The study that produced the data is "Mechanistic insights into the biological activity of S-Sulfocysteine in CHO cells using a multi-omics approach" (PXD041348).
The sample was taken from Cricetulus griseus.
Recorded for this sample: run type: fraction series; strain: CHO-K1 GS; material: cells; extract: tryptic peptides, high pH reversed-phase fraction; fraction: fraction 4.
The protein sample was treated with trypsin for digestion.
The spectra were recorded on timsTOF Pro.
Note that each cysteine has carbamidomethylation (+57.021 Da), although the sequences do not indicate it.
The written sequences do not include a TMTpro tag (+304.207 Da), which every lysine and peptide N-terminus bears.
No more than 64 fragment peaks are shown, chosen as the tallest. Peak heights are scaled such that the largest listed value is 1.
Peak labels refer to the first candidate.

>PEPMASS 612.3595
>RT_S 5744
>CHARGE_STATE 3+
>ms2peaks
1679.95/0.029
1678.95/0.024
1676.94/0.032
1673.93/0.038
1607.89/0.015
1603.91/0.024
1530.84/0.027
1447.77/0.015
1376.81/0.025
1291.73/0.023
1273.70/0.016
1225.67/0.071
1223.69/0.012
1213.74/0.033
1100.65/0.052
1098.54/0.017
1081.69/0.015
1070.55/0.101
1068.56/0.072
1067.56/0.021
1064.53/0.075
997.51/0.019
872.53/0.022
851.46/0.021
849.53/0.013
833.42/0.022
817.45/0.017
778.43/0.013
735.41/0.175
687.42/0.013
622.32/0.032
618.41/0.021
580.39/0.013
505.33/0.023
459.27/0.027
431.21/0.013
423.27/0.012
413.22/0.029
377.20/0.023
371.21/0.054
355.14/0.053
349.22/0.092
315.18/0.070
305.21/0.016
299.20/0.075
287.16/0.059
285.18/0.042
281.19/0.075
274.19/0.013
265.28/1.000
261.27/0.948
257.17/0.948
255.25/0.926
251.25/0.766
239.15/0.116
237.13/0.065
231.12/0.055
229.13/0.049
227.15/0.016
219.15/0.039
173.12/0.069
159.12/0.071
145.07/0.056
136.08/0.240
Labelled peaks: y2 274.19, y4 459.27, y5 622.32, y6 735.41, y8 997.51, y9 1098.54, b4 1100.65, b5 1213.74, b6 1376.81, y3-NH3 371.21, y7-NH3 833.42, imm(Y) 136.08, intact tag 305.21
Match: KTFDLYANVR
Estimated probability: 85%
Runners-up: something unlisted (15%)
Modifications: only the fixed ones
Molecular formula: C72[13C]14H137N17[15N]4O22
Intensity explained: 10%
Bonds covered: 6 of 9
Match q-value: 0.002
Measured neutral mass: 1834.057 Da